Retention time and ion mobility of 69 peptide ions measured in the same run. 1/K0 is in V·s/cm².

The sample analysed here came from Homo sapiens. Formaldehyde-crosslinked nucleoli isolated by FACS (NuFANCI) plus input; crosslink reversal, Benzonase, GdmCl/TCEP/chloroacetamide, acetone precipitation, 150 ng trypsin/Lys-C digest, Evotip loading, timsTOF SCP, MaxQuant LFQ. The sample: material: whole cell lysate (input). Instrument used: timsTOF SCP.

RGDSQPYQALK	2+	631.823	15.6	0.939
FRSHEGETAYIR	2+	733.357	14.8	1.006
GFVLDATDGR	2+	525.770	29.5	0.845
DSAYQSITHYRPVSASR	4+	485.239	26.6	0.820
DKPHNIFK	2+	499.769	14.0	0.825
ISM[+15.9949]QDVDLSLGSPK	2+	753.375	40.7	1.039
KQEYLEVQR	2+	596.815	17.2	0.898
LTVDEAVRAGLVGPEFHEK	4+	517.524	39.7	0.831
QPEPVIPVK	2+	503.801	27.0	0.827
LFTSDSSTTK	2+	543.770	16.5	0.855
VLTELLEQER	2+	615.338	36.0	0.929
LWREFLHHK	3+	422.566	23.1	0.715
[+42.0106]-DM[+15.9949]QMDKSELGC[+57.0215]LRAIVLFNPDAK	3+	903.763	46.2	1.116
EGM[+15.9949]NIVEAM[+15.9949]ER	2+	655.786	38.4	0.933
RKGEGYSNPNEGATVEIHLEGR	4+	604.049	24.4	0.887
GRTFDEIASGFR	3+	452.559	32.6	0.751
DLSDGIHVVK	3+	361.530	25.9	0.721
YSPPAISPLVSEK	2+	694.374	36.3	0.988
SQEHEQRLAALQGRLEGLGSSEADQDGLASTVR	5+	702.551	37.2	0.997
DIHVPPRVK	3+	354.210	17.2	0.661
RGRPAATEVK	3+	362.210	10.5	0.727
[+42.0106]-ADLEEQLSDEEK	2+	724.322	36.5	0.989
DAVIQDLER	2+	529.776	29.5	0.825
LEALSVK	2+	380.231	22.7	0.728
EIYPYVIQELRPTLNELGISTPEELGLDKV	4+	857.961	62.4	1.110
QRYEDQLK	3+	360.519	12.6	0.698
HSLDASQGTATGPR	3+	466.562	12.2	0.797
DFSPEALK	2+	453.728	27.6	0.782
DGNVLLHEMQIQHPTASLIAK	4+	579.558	41.9	0.905
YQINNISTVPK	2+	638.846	27.8	0.964
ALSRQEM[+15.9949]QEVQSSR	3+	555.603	16.8	0.778
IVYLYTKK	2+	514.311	21.1	0.856
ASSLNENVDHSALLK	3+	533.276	25.6	0.809
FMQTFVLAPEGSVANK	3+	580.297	43.3	0.887
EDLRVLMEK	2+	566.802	30.0	0.898
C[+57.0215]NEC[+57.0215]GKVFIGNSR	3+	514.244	33.7	0.759
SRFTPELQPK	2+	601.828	21.4	0.913
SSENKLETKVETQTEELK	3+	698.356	24.1	0.983
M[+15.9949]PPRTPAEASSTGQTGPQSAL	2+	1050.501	24.1	1.165
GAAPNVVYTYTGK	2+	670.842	27.7	0.963
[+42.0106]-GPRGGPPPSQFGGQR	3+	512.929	13.9	0.793
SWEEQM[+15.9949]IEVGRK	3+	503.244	33.0	0.765
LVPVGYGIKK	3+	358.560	23.8	0.694
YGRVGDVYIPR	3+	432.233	27.5	0.721
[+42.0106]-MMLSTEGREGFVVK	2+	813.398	43.5	1.101
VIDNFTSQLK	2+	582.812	30.9	0.888
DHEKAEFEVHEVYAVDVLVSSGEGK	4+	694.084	42.6	0.948
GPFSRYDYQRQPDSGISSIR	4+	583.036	28.7	0.863
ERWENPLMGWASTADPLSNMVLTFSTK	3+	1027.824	63.1	1.088
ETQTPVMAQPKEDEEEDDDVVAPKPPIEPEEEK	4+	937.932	32.5	1.051
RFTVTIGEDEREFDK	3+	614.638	30.1	0.895
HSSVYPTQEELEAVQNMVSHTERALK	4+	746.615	49.6	0.971
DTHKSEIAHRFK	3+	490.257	11.2	0.806
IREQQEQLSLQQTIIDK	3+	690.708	33.1	0.865
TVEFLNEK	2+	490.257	26.9	0.808
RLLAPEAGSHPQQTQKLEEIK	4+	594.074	22.9	0.900
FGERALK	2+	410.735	13.6	0.789
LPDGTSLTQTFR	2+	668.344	34.9	0.957
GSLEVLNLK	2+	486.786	36.6	0.820
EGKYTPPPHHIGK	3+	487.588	11.6	0.813
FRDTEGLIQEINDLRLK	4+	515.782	47.0	0.829
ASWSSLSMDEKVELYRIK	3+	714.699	39.9	0.981
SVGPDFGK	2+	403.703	18.9	0.736
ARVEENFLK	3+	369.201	22.0	0.709
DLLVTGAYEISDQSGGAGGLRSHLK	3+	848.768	39.5	1.021
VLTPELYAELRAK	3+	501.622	37.3	0.803
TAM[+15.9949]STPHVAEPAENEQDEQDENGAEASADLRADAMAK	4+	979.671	27.5	1.095
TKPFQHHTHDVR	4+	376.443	10.6	0.687
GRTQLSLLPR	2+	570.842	28.8	0.908